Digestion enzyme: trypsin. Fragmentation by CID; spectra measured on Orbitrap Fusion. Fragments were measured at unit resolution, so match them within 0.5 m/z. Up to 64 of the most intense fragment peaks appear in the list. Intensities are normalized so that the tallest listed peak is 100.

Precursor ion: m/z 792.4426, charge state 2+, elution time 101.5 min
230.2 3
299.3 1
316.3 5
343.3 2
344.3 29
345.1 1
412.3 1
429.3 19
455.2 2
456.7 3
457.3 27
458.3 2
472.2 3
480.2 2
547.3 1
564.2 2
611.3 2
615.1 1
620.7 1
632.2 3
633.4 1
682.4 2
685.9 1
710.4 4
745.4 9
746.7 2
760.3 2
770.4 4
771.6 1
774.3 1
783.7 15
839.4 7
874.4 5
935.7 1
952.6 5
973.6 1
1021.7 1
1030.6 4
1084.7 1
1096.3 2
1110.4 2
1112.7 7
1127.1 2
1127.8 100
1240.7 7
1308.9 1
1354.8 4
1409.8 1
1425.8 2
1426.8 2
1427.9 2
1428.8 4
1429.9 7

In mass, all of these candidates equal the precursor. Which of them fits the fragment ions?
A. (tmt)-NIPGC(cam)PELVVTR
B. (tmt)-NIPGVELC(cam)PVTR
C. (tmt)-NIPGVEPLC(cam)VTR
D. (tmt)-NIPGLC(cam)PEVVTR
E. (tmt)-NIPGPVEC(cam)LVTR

Selected: B, (tmt)-NIPGVELC(cam)PVTR. b and y ions with a match: 13 for A, 19 for B, 15 for C, 12 for D and 12 for E.

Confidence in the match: 0.99
Peaks accounted for: y10 1127.8; b1 344.3; b2 457.3; a2 429.3; parent-H2O^2 783.7; y6 745.4; b8 1112.7; b6 839.4; y11 1240.7; b7 952.6; a1 316.3; y7 874.4; y9 1030.6; b5 710.4; y4 472.2; y5 632.2; b2 isotope 458.3; y4-NH3 455.2; y10-NH3 1110.4; a5 682.4; y5 isotope 633.4